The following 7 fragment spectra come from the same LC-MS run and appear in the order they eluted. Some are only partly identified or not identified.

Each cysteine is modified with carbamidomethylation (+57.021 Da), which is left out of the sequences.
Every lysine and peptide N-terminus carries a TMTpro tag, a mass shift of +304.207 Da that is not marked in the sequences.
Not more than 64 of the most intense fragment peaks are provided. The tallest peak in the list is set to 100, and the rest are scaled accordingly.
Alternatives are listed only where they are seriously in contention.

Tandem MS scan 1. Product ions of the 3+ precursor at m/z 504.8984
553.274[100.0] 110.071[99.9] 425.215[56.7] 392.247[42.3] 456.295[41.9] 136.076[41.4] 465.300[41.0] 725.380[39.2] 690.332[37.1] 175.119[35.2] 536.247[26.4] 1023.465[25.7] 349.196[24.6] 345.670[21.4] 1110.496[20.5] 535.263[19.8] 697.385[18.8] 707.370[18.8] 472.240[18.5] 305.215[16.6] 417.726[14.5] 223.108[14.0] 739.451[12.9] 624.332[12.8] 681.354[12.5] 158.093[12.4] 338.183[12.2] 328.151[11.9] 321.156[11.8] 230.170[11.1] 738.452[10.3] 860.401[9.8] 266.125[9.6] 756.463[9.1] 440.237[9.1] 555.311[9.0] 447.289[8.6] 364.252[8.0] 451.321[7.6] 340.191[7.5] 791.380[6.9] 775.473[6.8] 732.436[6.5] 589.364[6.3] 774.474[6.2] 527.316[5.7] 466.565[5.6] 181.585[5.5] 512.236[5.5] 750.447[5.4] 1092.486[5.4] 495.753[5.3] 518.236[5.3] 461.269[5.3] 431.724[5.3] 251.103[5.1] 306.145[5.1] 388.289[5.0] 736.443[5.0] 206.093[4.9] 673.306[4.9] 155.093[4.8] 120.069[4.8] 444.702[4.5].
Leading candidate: SYS(ph)THQSYR - 99%
Precursor mass error: +0.2 ppm | Source protein: Uncharacterized protein (PF3D7_1021700, Q8IJI6) | Order not fixed by the main ion series: none
Interpreted peaks: 175.119 [y1], 338.183 [y2], 425.215 [y3], 553.274 [y4], 690.332 [y5], 345.670 [y5 2+], 791.380 [y6], 392.247 [b1], 555.311 [b2], 158.093 [y1-NH3], 321.156 [y2-NH3], 535.263 [y4-H2O], 536.247 [y4-NH3], 673.306 [y5-NH3], 860.401 [y7-H3PO4], 1023.465 [y8-H3PO4], 512.236 [y8-H3PO4 2+], 624.332 [b3-H3PO4], 725.380 [b4-H3PO4], 431.724 [b5-H3PO4 2+], 495.753 [b6-H3PO4 2+], 364.252 [a1], 527.316 [a2], 472.240 [p-H3PO4 3+], 223.108 [int(SY-CO)], 251.103 [int(SY)], 266.125 [int(HQ)], 110.071 [imm(H)], 136.076 [imm(Y)], 305.215 [cleaved tag]

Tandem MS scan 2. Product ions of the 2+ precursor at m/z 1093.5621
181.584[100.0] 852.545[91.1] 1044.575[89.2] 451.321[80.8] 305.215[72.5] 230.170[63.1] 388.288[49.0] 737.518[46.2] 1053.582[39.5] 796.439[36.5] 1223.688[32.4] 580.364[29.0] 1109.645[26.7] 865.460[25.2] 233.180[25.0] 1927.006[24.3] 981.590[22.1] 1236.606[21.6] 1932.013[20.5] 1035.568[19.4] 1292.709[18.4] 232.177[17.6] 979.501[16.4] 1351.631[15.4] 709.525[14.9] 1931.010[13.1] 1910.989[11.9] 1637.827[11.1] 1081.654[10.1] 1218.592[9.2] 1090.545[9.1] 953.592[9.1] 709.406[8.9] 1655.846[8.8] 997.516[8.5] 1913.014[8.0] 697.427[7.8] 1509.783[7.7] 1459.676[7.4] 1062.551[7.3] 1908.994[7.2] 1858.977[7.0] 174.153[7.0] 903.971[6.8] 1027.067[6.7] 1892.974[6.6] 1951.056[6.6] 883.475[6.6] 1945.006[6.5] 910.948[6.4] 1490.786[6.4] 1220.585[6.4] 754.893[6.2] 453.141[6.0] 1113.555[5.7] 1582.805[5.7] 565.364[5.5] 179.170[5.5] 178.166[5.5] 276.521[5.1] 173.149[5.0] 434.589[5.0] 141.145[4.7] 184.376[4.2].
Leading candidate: KDEQNS(ph)SEEK - 98%
Precursor mass error: +0.5 ppm | Source protein: Uncharacterized protein (PF3D7_1025400, Q8IJF0) | Order not fixed by the main ion series: none
Interpreted peaks: 451.321 [y1], 580.364 [y2], 709.406 [y3], 796.439 [y4], 737.518 [b1], 852.545 [b2], 981.590 [b3], 1109.645 [b4], 1223.688 [b5], 865.460 [y5-H3PO4], 979.501 [y6-H3PO4], 1236.606 [y8-H3PO4], 1351.631 [y9-H3PO4], 1292.709 [b6-H3PO4], 754.893 [b8-H3PO4 2+], 1637.827 [b9-H3PO4], 709.525 [a1], 953.592 [a3], 1081.654 [a4], 1044.575 [p-H3PO4 2+], 305.215 [cleaved tag]

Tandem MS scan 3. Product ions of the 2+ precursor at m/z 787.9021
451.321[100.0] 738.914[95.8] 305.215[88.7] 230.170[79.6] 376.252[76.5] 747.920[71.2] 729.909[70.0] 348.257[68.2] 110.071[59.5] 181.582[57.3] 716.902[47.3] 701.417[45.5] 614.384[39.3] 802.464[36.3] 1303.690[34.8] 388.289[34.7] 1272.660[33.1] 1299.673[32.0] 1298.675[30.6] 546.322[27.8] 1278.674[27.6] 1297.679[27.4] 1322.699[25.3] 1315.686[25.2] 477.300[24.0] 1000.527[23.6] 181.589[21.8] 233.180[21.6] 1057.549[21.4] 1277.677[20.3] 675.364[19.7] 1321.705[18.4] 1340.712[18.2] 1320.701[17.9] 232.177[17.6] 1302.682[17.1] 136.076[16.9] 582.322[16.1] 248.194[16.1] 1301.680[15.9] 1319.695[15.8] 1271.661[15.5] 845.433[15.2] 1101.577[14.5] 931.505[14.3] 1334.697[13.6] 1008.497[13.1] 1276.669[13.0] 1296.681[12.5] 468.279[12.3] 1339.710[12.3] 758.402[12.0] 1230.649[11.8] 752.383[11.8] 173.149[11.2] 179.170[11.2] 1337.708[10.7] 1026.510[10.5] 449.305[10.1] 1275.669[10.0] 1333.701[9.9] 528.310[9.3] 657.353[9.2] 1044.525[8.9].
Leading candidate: ATS(ph)ETSYK - 99%
Precursor mass error: +0.7 ppm | Source protein: Cell cycle associated protein, putative (PF3D7_1220300, Q8I5L0) | Order not fixed by the main ion series: none
Interpreted peaks: 451.321 [y1], 614.384 [y2], 701.417 [y3], 802.464 [y4], 931.505 [y5], 376.252 [b1], 477.300 [b2], 1000.527 [y6-H3PO4], 1101.577 [y7-H3PO4], 546.322 [b3-H3PO4], 675.364 [b4-H3PO4], 1026.510 [b7-H3PO4], 348.257 [a1], 449.305 [a2], 738.914 [p-H3PO4 2+], 136.076 [imm(Y)], 305.215 [cleaved tag]

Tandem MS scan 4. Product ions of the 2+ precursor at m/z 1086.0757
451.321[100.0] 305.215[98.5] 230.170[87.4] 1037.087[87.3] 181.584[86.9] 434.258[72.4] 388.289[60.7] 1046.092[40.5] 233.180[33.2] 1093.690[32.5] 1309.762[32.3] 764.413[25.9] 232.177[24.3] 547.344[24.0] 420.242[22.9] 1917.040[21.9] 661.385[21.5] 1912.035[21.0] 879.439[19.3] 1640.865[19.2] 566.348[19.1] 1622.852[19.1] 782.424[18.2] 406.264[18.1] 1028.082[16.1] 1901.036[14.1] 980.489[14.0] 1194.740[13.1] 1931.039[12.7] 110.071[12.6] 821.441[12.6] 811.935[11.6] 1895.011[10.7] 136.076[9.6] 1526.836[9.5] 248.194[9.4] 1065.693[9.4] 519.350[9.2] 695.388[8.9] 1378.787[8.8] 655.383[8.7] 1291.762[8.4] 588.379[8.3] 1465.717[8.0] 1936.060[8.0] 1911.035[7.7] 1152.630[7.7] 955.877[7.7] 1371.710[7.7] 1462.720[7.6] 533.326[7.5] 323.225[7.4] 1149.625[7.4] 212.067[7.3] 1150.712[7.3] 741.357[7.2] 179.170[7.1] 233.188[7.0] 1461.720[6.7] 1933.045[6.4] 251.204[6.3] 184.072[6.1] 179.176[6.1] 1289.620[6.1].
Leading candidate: EINKTDS(ph)EDK - 99%
Precursor mass error: +1.3 ppm | Order not fixed by the main ion series: none
Interpreted peaks: 451.321 [y1], 566.348 [y2], 695.388 [y3], 434.258 [b1], 547.344 [b2], 661.385 [b3], 1093.690 [b4], 1194.740 [b5], 1309.762 [b6], 655.383 [b6 2+], 764.413 [y4-H3PO4], 879.439 [y5-H3PO4], 980.489 [y6-H3PO4], 1526.836 [y8-H3PO4], 1291.762 [b6-H2O], 1378.787 [b7-H3PO4], 1622.852 [b9-H3PO4], 811.935 [b9-H3PO4 2+], 406.264 [a1], 519.350 [a2], 1065.693 [a4], 1037.087 [p-H3PO4 2+], 305.215 [cleaved tag]

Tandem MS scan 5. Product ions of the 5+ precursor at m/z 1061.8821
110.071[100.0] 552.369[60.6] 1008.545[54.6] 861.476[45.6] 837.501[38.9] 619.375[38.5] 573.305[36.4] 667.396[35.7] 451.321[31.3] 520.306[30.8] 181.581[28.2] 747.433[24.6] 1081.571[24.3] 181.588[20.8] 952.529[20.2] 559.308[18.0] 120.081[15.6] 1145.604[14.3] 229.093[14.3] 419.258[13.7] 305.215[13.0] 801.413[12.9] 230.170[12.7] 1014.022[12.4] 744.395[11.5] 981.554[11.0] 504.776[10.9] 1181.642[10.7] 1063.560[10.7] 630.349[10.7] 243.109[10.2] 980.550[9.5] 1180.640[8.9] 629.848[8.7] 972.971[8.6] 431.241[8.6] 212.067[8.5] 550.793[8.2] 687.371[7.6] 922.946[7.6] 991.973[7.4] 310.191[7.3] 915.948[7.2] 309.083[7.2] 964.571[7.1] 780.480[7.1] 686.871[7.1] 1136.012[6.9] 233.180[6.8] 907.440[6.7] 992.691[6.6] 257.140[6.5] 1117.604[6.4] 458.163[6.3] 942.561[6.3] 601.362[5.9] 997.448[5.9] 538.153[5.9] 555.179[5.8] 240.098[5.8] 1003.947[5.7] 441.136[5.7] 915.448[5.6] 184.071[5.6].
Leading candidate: NTVQNFHINNNNDNNNDNNNTQQLQHNNNS(ph)DHVEDGLDTK - 60%; else NTVQNFHINNNNDNNNDNNNT(ph)QQLQHNNNSDHVEDGLDTK - 30%
Localization is not certain.
Source protein: Bromodomain protein, putative (PF3D7_1475600, Q8IK82)
Interpreted peaks, taking the likeliest candidate: 451.321 [y1], 552.369 [y2], 667.396 [y3], 780.480 [y4], 837.501 [y5], 952.529 [y6], 1081.571 [y7], 1180.640 [y8], 419.258 [b1], 520.306 [b2], 619.375 [b3], 747.433 [b4], 861.476 [b5], 1008.545 [b6], 1145.604 [b7], 573.305 [b7 2+], 629.848 [b8 2+], 686.871 [b9 2+], 915.448 [b13 2+], 1063.560 [y7-H2O], 601.362 [b3-H2O], 980.550 [a6], 1117.604 [a7], 229.093 [int(NN)], 243.109 [int(QN)], 458.163 [int(NNND)], 110.071 [imm(H)], 120.081 [imm(F)], 305.215 [cleaved tag], 630.349 [b8 2+ isotope], 687.371 [b9 2+ isotope], 915.948 [b13 2+ isotope], 981.554 [a6 isotope], 1181.642 [y8 isotope]

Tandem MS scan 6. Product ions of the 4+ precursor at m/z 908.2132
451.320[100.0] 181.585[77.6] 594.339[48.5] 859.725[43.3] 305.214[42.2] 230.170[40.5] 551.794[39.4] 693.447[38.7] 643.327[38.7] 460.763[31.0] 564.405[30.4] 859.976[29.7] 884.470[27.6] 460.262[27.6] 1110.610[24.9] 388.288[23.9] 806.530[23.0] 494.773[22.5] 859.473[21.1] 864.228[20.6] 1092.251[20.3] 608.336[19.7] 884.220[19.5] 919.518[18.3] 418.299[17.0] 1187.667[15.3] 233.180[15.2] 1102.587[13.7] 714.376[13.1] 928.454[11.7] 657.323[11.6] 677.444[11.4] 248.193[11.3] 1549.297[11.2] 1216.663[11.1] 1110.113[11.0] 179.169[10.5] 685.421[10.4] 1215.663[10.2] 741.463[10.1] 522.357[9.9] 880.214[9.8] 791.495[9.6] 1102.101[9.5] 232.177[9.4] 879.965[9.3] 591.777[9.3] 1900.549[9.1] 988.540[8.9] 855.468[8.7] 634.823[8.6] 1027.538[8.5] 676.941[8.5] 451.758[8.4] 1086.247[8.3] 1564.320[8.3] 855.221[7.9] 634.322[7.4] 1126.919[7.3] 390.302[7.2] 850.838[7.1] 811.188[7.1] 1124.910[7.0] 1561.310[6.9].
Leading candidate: IERTDS(ph)NIPDS(ph)NENVENKIEIK - 99%
Precursor mass error: +0.8 ppm | Source protein: Uncharacterized protein (PF3D7_1013200, Q8IJR3) | Order not fixed by the main ion series: E2-D5, S6-I8, P9-V15, N17-K18
Interpreted peaks: 451.320 [y1], 564.405 [y2], 693.447 [y3], 806.530 [y4], 676.941 [y6 2+], 741.463 [y7 2+], 418.299 [b1], 919.518 [b5], 460.262 [b5 2+], 657.323 [b8 2+], 1110.113 [y14-H3PO4 2+], 988.540 [b6-H3PO4], 494.773 [b6-H3PO4 2+], 1102.587 [b7-H3PO4], 551.794 [b7-H3PO4 2+], 591.777 [b7-H2O 2+], 608.336 [b8-H3PO4 2+], 714.376 [b10-H3PO4 2+], 390.302 [a1], 305.214 [cleaved tag], 460.763 [b5 2+ isotope], 677.444 [y6 2+ isotope], 1110.610 [y14-H3PO4 2+ isotope]

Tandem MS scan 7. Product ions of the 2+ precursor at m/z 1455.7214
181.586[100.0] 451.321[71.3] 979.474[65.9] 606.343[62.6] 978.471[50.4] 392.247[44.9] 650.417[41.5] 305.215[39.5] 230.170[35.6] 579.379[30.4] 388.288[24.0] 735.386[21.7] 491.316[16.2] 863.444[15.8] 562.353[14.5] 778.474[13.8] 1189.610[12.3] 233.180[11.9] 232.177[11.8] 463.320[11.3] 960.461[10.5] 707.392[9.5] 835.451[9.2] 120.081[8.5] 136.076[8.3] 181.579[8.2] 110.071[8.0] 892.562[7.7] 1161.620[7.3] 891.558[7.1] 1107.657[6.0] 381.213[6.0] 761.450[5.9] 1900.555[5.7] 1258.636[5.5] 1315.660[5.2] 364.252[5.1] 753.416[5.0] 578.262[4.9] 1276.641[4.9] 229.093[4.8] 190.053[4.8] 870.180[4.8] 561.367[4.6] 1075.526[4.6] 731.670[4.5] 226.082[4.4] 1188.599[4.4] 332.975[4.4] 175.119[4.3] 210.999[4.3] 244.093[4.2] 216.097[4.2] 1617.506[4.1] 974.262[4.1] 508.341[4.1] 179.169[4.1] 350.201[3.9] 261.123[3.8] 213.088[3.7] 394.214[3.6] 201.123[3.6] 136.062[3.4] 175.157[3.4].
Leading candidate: SVDEQDPLSTFSNNT(ph)LQAQK - 30%; else SVDEQDPLSTFS(ph)NNTLQAQK - 25%; else SVDEQDPLS(ph)TFSNNTLQAQK - 25%; else SVDEQDPLST(ph)FSNNTLQAQK - 20%
Localization is not certain.
Source protein: GYF domain-containing protein (PF3D7_1031600, Q8IJ89)
Interpreted peaks, taking the likeliest candidate: 451.321 [y1], 579.379 [y2], 650.417 [y3], 778.474 [y4], 891.558 [y5], 392.247 [b1], 491.316 [b2], 606.343 [b3], 735.386 [b4], 863.444 [b5], 978.471 [b6], 1075.526 [b7], 1188.599 [b8], 561.367 [y2-H2O], 562.353 [y2-NH3], 761.450 [y4-NH3], 960.461 [b6-H2O], 364.252 [a1], 463.320 [a2], 707.392 [a4], 835.451 [a5], 201.123 [int(LS)], 213.088 [int(DP)], 216.097 [int(QD-CO)], 229.093 [int(NN)], 244.093 [int(QD)], 120.081 [imm(F)], 305.215 [cleaved tag], 892.562 [y5 isotope]

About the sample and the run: Source species: Plasmodium falciparum 3D7. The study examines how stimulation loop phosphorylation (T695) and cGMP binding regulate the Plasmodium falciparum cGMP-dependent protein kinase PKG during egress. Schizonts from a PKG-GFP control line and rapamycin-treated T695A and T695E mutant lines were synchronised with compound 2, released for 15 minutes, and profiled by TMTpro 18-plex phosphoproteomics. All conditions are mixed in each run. Sample details: strain: 3D7; material: schizonts; treatment: compound 2 for 2 h then washout for 15 min; extract: phosphopeptides (SMOAC TiO2 and Fe-NTA), high pH reversed-phase fraction; tmt mix: PKG-GFP control, pkg T695A and pkg T695E lines (rapamycin treated), 3 biological x 2 technical replicates; fraction: 4. The proteins were cleaved with trypsin. MS2 spectra: HCD, acquired on Orbitrap Eclipse.